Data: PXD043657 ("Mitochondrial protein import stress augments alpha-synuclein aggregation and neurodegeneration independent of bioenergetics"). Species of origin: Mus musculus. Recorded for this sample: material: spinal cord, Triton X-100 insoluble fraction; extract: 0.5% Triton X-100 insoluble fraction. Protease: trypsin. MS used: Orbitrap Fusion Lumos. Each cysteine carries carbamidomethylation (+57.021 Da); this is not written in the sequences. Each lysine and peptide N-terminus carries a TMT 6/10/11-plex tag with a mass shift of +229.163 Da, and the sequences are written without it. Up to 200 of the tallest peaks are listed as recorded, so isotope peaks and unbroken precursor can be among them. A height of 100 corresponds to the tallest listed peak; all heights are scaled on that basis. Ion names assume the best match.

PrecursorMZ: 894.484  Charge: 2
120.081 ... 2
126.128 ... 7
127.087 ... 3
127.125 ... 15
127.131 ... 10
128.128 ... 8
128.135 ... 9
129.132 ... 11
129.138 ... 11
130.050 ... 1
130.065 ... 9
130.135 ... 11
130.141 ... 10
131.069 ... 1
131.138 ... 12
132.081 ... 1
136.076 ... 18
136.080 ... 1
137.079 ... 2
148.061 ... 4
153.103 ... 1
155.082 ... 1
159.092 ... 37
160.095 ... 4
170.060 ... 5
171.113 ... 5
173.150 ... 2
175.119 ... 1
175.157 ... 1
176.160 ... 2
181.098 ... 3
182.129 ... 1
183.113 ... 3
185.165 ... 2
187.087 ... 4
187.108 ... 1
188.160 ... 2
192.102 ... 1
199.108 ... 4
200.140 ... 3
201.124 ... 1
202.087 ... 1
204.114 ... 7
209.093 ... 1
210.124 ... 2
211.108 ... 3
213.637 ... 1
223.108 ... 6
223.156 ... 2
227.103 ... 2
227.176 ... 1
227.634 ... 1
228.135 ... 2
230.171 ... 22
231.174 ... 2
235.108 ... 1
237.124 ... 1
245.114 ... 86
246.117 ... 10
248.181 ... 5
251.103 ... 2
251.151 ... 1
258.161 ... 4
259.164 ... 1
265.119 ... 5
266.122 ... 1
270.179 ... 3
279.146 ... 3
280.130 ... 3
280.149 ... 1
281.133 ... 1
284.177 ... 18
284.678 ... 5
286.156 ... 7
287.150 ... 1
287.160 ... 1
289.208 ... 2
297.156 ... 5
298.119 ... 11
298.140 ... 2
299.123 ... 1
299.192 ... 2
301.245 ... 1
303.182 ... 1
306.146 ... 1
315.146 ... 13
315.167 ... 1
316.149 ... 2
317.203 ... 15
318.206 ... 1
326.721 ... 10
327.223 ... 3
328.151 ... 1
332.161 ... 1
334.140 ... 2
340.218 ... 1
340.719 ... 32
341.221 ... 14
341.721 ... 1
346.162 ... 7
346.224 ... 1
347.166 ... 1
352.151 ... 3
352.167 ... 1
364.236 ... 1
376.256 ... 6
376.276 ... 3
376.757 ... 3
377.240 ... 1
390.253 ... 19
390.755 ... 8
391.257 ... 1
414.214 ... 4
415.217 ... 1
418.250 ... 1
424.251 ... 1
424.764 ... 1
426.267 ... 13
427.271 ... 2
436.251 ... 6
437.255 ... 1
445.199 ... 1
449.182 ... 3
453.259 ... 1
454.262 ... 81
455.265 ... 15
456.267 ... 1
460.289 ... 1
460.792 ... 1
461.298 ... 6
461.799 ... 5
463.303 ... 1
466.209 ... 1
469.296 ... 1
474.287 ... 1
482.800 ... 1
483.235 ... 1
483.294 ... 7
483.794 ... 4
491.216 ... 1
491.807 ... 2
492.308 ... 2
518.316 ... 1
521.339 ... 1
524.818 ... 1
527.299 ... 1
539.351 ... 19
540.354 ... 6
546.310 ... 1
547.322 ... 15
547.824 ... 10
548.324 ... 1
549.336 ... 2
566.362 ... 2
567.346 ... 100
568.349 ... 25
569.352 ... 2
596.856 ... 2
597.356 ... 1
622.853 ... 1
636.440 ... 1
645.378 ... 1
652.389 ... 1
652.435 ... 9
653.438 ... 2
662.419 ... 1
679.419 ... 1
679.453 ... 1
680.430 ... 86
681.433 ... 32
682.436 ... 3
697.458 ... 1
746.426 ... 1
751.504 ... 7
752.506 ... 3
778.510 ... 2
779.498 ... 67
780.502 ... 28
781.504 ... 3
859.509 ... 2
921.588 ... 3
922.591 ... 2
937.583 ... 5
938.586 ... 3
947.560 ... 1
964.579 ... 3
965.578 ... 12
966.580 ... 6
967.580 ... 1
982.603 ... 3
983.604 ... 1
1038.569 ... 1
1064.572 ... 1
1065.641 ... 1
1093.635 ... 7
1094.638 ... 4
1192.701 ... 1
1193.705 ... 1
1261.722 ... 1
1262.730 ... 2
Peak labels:
  126.128 reporter
  127.125 reporter
  127.131 reporter
  128.128 reporter
  128.135 reporter
  129.132 reporter
  129.138 reporter
  130.050 y1-H2O
  130.135 reporter
  130.141 reporter
  131.138 reporter
  136.076 immonium Y
  137.079 immonium Y isotope
  148.061 y1
  159.092 immonium W
  160.095 immonium W isotope
  171.113 internal-TP-CO
  181.098 internal-TP-H2O
  187.108 internal-VS
  199.108 internal-TP
  200.140 internal-QV-CO
  223.108 internal-SY-CO
  223.156 internal-HI-CO
  227.103 y2-H2O
  227.176 internal-II
  228.135 internal-QV
  230.171 tag ion
  231.174 tag ion isotope
  237.124 internal-YT-CO
  245.114 y2
  246.117 y2 isotope
  251.103 internal-SY
  251.151 internal-HI
  258.161 internal-VW-CO
  259.164 internal-VW-CO isotope
  265.119 internal-YT
  266.122 internal-YT isotope
  286.156 internal-VW
  287.150 internal-WQ-CO
  287.160 internal-VW isotope
  289.208 a1
  297.156 internal-QVS-H2O
  315.146 internal-WQ
  315.167 internal-QVS
  316.149 internal-WQ isotope
  317.203 b1
  318.206 b1 isotope
  328.151 y3-H2O
  334.140 internal-SYT-H2O
  346.162 y3
  347.166 y3 isotope
  352.151 internal-SYT
  364.236 internal-HII
  414.214 internal-VWQ
  415.217 internal-VWQ isotope
  426.267 a2
  427.271 a2 isotope
  436.251 b2-H2O
  437.255 b2-H2O isotope
  454.262 b2
  455.265 b2 isotope
  456.267 b2 2nd isotope
  463.303 internal-HIIV
  474.287 b6-H2O^2
  483.294 b6^2
  483.794 b6^2 isotope
  491.216 y4-H2O
  527.299 internal-IVWQ
  539.351 a3
  540.354 a3 isotope
  547.322 b7^2
  547.824 b7^2 isotope
  548.324 b7^2 2nd isotope
  549.336 b3-H2O
  567.346 b3
  568.349 b3 isotope
  569.352 b3 2nd isotope
  596.856 b8^2
  597.356 b8^2 isotope
  652.435 a4
  653.438 a4 isotope
  662.419 b4-H2O
  680.430 b4
  681.433 b4 isotope
  682.436 b4 2nd isotope
  751.504 a5
  752.506 a5 isotope
  779.498 b5
  780.502 b5 isotope
  781.504 b5 2nd isotope
  937.583 a6
  938.586 a6 isotope
  947.560 b6-H2O
  965.578 b6
  966.580 b6 isotope
  967.580 b6 2nd isotope
  1065.641 a7
  1093.635 b7
  1094.638 b7 isotope
  1192.701 b8
  1193.705 b8 isotope
  1261.722 b9-H2O
  1262.730 b9-H2O isotope
Suggested sequence: SHIIVWQVSYTPE
Probability correct: 0.99
PTMs: only the fixed ones
Molecular formula: C81[13C]4H127N18[15N]O23
Matched intensity: 78%
Backbone bonds with an ion: 11 of 12
Order not fixed by the main ion series: S9-Y10